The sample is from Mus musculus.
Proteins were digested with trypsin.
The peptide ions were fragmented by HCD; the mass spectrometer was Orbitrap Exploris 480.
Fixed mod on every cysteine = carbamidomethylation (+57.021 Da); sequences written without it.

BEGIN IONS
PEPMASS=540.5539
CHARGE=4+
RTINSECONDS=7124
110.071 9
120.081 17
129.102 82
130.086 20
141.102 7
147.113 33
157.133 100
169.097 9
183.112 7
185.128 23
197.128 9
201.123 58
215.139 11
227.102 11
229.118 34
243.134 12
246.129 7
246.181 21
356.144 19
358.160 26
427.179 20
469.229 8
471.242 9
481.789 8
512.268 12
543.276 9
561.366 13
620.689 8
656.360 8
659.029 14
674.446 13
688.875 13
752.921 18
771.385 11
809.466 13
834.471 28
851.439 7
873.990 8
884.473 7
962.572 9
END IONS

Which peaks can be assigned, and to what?
147.113,y1+ +K
246.181,y2+ +V
561.366,y5+ +TTI
674.446,y6+ +L
834.471,y7+ +C
962.572,y8+ +K
481.789,y8++
688.875,y12++
752.921,y13++ +K
809.466,y14++ +L
873.990,y15++ +E
620.689,y16+++ +L
659.029,y17+++ +D
185.128,b2+ +AL
129.102,y1-H2O+
130.086,y1-NH3+
157.133,a2+
197.128,int LT-H2O
201.123,int LD-CO
215.139,int LT
229.118,int LD
243.134,int LE
358.160,int DLE
471.242,int LDLE

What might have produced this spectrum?
ALDLELKGDIEKCLTTIVK, probability 0.99

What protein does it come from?
Annexin A1 (Anxa1, P10107), residues 251 to 269.

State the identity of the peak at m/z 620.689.
The m/z 620.689 peak is y16+++, meaning the last 16 residues (LELKGDIEKCLTTIVK), charge 3+.